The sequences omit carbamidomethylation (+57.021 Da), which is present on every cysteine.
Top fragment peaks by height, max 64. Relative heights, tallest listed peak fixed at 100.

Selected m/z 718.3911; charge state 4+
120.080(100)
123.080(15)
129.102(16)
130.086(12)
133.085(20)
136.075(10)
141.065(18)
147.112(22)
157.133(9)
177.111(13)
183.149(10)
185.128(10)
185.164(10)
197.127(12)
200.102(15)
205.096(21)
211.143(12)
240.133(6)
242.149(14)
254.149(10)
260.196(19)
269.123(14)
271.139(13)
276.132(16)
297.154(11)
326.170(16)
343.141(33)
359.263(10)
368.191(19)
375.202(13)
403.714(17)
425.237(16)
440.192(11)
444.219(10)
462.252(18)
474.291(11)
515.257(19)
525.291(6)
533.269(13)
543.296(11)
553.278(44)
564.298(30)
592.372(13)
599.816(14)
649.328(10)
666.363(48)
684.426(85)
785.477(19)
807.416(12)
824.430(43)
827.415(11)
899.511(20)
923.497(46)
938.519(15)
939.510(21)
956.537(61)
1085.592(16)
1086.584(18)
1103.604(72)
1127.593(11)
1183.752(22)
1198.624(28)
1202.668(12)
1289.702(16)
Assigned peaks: 147.112 y(1) +K, 260.196 y(2) +I, 359.263 y(3) +V, 474.291 y(4) +D, 684.426 y(6) +PL, 785.477 y(7) +T, 899.511 y(8) +N, 956.537 y(9) +G, 1103.604 y(10) +F, 1202.668 y(11) +V, 1289.702 y(12) +S, 343.141 b(3) +PMN, 440.192 b(4) +P, 553.278 b(5) +L, 666.363 b(6) +I, 824.430 b(8) +TG, 923.497 b(9) +V, 1127.593 b(11) +FG, 1198.624 b(12) +A, 129.102 y(1)-H2O, 130.086 y(1)-NH3, 938.519 y(9)-H2O, 939.510 y(9)-NH3, 1085.592 y(10)-H2O, 1086.584 y(10)-NH3, 543.296 y(10)-H2O²⁺, 157.133 AI-CO internal, 183.149 PL-CO internal, 185.128 AI internal, 200.102 AGA internal, 205.096 FG internal, 211.143 PL internal, 242.149 GAI internal, 271.139 AGAA internal, 276.132 FGA internal, 326.170 PLD internal, 375.202 VFGA internal, 425.237 PLDV internal, 120.080 Imm-F
Match: PMNPLITGVFGAIAGAASVFGNTPLDVIK 0.99
Mods: none
Formula: C132H212N32O37S
Error: -2.1 ppm
Share of listed intensity explained: 74%
Cleavages seen: 19 of 28
Order not fixed by the main ion series: P1-N3, T7-G8, F10-G11, I13-A17, P24-L25

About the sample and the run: The sample material stems from Homo sapiens. Conditions of this sample: run type: fraction series; strain: HEK293; material: cells; dose: 1 mg peptide; fraction: 03. Proteins were digested with trypsin. Fragmentation type: HCD.